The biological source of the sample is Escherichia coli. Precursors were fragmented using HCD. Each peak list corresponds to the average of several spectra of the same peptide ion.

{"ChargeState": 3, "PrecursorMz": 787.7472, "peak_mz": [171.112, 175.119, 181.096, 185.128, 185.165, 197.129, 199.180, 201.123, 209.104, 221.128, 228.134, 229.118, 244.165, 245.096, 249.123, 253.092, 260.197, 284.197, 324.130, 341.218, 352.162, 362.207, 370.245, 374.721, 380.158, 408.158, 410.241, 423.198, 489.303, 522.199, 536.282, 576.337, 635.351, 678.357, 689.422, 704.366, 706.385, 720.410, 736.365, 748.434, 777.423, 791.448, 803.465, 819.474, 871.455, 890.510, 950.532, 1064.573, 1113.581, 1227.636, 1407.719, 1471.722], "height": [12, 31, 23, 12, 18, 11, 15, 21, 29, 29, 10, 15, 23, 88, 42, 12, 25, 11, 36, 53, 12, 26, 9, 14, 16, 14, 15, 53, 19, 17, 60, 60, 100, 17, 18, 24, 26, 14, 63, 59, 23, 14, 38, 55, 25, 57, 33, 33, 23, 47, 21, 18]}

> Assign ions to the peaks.
y2 +LK 260.197; y4 +TQ 489.303; y5 +S 576.337; y6 +I 689.422; y7 +N 803.465; y8 +F 950.532; y9 +N 1064.573; y10 +Y 1227.636; y12 +PM(ox) 1471.722; y12^2 736.365; b2 +AH 209.104; b3 +D 324.130; b4 +V 423.198; b5 +I 536.282; b6 +V 635.351; b7 +I 748.434; b7^2 374.721; b8 +A 819.474; b8^2 410.241; b9 +A 890.510; y3-H2O 370.245; y12-CH4SO 1407.719; y12-CH4SO^2 704.366; int. IA 185.128; int. IS 201.123; int. NI 228.134; int. PM(ox) 245.096; int. HD 253.092; int. VIA 284.197; int. HDV 352.162; int. PM(ox)Y 408.158; int. PM(ox)YN 522.199

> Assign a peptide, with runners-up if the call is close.
AHDVIVIAAPM(ox)YNFNISTQLK
Assignment confidence: 0.99

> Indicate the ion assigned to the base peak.
The ion b6 accounts for m/z 635.351: the first 6 residues (AHDVIV), charge 1+.

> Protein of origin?
FMN-dependent NADH:quinone oxidoreductase (azoR, P41407), residues 86 to 106.

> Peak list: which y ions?
y2, y4, y5, y6, y7, y8, y9, y10 and y12.